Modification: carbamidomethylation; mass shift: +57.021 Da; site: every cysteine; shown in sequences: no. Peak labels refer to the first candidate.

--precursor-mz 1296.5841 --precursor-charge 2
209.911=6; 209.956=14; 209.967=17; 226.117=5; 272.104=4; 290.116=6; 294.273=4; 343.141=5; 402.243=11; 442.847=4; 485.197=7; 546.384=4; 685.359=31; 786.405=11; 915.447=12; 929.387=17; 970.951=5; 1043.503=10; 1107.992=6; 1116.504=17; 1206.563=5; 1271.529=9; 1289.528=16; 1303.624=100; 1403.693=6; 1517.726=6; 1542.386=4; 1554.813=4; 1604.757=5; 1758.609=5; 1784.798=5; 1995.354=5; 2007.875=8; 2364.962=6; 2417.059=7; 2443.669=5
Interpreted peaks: 226.117 = PQ internal | 272.104 = b3-H2O | 290.116 = b3 | 343.141 = b4-H2O | 402.243 = y3 | 485.197 = PQGSD internal | 685.359 = y6 | 786.405 = y7 | 915.447 = y8 | 1043.503 = y9 | 1107.992 = y21-NH3++ | 1116.504 = y21++ | 1206.563 = y10 | 1271.529 = b14-H2O | 1289.528 = b14 | 1303.624 = y11
Candidates:
  MGTAPQGSDGSSNVPYQETPADQVR (prob. 0.90)
Modified residues: none; Calculated mass: 2591.1558 Da; Error: -0.8 ppm; Matched intensity: 65%; Bonds covered: 9 of 24; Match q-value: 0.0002; Order taken from the database: M1-T3, P5-V14, P20-D22, Q23-R25

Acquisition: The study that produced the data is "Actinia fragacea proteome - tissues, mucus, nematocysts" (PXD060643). The material is from Actinia fragacea. Sample conditions: extract: SDT buffer protein extract, trypsin digest. Protease used: trypsin. Spectrometer: Q Exactive HF.